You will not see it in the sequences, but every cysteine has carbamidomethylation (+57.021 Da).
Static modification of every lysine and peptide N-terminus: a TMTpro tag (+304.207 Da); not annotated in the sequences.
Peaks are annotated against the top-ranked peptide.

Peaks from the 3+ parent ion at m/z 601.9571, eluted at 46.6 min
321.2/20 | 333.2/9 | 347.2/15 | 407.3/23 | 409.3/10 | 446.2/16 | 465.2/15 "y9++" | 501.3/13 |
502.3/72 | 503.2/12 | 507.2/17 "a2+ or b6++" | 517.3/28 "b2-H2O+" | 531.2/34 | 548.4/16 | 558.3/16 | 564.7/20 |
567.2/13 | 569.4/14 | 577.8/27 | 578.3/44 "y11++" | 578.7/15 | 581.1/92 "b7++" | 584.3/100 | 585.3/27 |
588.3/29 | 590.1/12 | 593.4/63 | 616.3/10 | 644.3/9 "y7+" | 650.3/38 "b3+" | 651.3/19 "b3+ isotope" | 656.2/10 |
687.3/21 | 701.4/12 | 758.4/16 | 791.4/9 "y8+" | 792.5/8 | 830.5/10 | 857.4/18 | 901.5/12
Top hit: DDDPEHFGGQGVAR - 90%
PTMs: only the fixed ones | Elemental formula: C70[13C]7H115N21[15N]2O27 | Calculated mass: 1802.8508 Da | Error: -0.8 ppm | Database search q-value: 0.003 | Order not fixed by the main ion series: D1-D3, P4-E5, G8-R14

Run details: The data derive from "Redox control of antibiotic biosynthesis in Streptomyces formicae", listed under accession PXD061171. The sample material stems from Streptomyces formicae. The sample: material: whole-cell biomass; medium: SFM agar; time: 5 days growth. The protein sample was treated with trypsin for digestion. MS instrument: Orbitrap Eclipse | fragmentation: CID. Fragment m/z values are accurate only to about 0.5.